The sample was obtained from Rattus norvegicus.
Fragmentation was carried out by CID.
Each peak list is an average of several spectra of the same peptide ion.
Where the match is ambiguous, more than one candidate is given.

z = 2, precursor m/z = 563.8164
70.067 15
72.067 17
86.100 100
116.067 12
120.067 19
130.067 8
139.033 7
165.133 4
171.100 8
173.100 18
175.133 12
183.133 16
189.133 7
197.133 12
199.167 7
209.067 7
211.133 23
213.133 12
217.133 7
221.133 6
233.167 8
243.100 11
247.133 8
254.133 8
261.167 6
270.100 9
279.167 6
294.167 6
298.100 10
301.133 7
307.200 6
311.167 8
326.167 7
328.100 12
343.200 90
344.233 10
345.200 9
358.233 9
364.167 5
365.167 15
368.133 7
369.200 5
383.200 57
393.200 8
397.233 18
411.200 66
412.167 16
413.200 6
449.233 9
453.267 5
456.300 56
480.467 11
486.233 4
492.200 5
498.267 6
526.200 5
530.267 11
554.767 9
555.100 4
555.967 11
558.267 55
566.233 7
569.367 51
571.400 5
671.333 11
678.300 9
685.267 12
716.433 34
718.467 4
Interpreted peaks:
343.200  y3
456.300  y4
569.367  y5
716.433  y6
298.100  b3
411.200  b4
558.267  b5
671.333  b6
326.167  y3-NH3
270.100  a3
70.067  imm(P)
Ranking:
  Q[-17.0265]GEIFLLPAR, probability 0.95
Mods: cyclisation to pyroglutamate on Q1
Calculated mass: 1125.6182 Da
Intensity explained: 38%
From protein: 3-hydroxyanthranilate 3,4-dioxygenase (Haao, P46953)
Species: Rattus norvegicus
Order not fixed by the main ion series: Q1-E3, P8-R10